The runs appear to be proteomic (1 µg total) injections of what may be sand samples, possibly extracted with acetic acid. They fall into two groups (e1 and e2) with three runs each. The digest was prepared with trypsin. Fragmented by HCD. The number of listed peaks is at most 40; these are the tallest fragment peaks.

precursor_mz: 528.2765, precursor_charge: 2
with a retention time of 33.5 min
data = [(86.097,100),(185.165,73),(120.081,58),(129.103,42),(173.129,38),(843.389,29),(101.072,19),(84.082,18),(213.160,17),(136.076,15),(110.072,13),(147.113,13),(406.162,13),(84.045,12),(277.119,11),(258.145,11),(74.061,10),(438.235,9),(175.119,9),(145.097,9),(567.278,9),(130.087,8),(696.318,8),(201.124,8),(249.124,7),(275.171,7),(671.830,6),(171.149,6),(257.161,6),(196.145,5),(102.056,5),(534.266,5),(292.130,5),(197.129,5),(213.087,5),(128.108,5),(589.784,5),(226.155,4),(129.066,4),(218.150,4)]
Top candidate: LVFEEYQK - 99%
Mods: none | Formula: C50H74N10O15 | Calculated monoisotopic mass: 1054.5335 Da | Intensity explained: 78% | Backbone bonds with an ion: 6 of 7 | Neutral mass: 1054.538 Da | Order not shown by the fragments: L1-V2
Matched peaks: y1 +K at 147.113, y2 +Q at 275.171, y3 +Y at 438.235, y4 +E at 567.278, y5 +E at 696.318, y6 +F at 843.389, b2 +LV at 213.160, y1-H2O at 129.103, y1-NH3 at 130.087, y2-H2O at 257.161, y2-NH3 at 258.145, a2 at 185.165, internal-FE-CO at 249.124, internal-FE at 277.119, internal-YQ at 292.130, internal-FEE at 406.162, imm E-H2O at 84.045, imm K-NH3 at 84.082, imm L/I at 86.097, imm Q at 101.072, imm E at 102.056, imm F at 120.081, imm Y at 136.076